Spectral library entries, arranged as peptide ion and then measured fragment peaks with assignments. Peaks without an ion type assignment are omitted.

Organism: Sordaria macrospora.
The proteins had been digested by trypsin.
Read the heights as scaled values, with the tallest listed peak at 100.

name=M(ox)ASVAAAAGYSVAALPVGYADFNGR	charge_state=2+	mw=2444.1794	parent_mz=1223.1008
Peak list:
175.1163 [3%] <y1>, 191.0848 [3%] <a2>
219.0797 [10%] <b2>, 232.1408 [3%] <y2>
288.1003 [4%] <b3-H2O>, 387.1696 [7%] <b4-H2O>
458.2069 [4%] <b5-H2O>, 476.2163 [3%] <b5>
493.2508 [16%] <y4>, 529.2443 [9%] <b6-H2O>
547.2532 [3%] <b6>, 554.2917 [3%] <b7-CH4SO>
600.2803 [11%] <b7-H2O>, 608.2778 [3%] <y5>
618.2961 [6%] <b7>, 671.3177 [5%] <b8-H2O>
679.3187 [7%] <y6>, 689.3321 [4%] <b8>
728.3384 [3%] <b9-H2O>, 746.3481 [3%] <b9>
899.4033 [14%] <y8>, 909.4108 [4%] <b10>
1077.5006 [7%] <b12-H2O>, 1095.5221 [100%] <b12>
1208.6091 [15%] <y11>, 1279.6405 [21%] <y12>
1350.6818 [31%] <b15>, 1449.7441 [12%] <y14>
1536.7959 [11%] <y15>, 1699.8540 [5%] <y16>
1756.8672 [17%] <y17>, 1757.8702 [22%] <y17 13C>
1827.9353 [6%] <y18>, 1898.9352 [11%] <y19>
1969.9775 [10%] <y20>, 2040.9918 [8%] <y21>
//
P(correct): 0.99

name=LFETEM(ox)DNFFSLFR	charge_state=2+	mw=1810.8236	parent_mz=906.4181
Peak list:
175.1190 [28%] <y1>, 203.1021 [5%] <internal ET-CO>
213.0868 [14%] <internal ET-H2O>, 231.0959 [6%] <internal ET>
233.1645 [100%] <a2>, 249.1243 [5%] <internal FE-CO>
261.1595 [65%] <b2>, 263.0692 [3%] <internal M(ox)D>
277.0863 [5%] <internal EM(ox)>, 277.1176 [19%] <internal FE>
322.1876 [33%] <y2>, 390.2017 [13%] <b3>
435.2708 [19%] <y3>, 522.3022 [54%] <y4>
669.3689 [50%] <y5>, 816.4459 [34%] <y6>
930.4834 [50%] <y7>, 1045.5038 [52%] <y8>
1128.5452 [45%] <y9-CH4SO>, 1192.5472 [35%] <y9>
1321.5938 [29%] <y10>, 1422.6259 [44%] <y11>
1551.6736 [24%] <y12>
//
P(correct): 0.99

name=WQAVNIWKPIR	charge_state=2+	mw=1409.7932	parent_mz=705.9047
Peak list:
101.0715 [2%] <Imm-Q>, 159.0917 [55%] <Imm-W>
175.1191 [9%] <y1>, 228.1342 [2%] <internal NI>
285.1545 [3%] <internal AVN>, 298.1186 [24%] <b2-NH3>
315.1445 [30%] <b2>, 369.1541 [2%] <b3-NH3>
385.2553 [34%] <y3>, 386.1817 [27%] <b3>
513.3512 [15%] <y4>, 548.8311 [3%] <y9++>
697.3865 [6%] <parent-NH3++>, 699.4319 [35%] <y5>
712.3832 [3%] <b6>, 812.5135 [16%] <y6>
909.5311 [4%] <y7-NH3>, 926.5587 [51%] <y7>
1008.5902 [3%] <y8-NH3>, 1025.6248 [30%] <y8>
1079.6257 [6%] <y9-NH3>, 1096.6637 [100%] <y9>
1207.6936 [15%] <y10-NH3>, 1224.7122 [8%] <y10>
//
P(correct): 0.99

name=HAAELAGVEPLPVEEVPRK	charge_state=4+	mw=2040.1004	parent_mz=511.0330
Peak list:
157.0973 [4%] <internal GV>, 169.1336 [11%] <internal PV-CO>
181.1087 [2%] <a2>, 183.1488 [13%] <internal PL-CO>
197.1282 [5%] <internal PV>, 209.1046 [6%] <b2>
211.1437 [6%] <internal PL>, 227.1026 [1%] <internal EP>
262.1296 [3%] <b3-H2O>, 280.1399 [2%] <b3>
326.1702 [4%] <internal VEP>, 391.1697 [1%] <b4-H2O>
400.2662 [9%] <y3>, 409.1821 [13%] <b4>
455.2126 [2%] <internal PVEE>, 494.2726 [3%] <a5>
499.3345 [5%] <y4>, 504.2541 [3%] <b5-H2O>
522.2678 [18%] <b5>, 593.3028 [8%] <b6>
622.3284 [2%] <a7>, 628.3768 [8%] <y5>
632.3123 [2%] <b7-H2O>, 650.3257 [35%] <b7>
721.3993 [2%] <a8>, 739.4033 [3%] <y6-H2O>
749.3906 [6%] <b8>, 757.4188 [26%] <y6>
856.4910 [9%] <y7>, 878.4327 [1%] <b9>
953.5416 [100%] <y8>, 1066.6191 [4%] <y9>
1163.6654 [14%] <y10>, 1274.7085 [11%] <y11-H2O>
//
P(correct): 0.99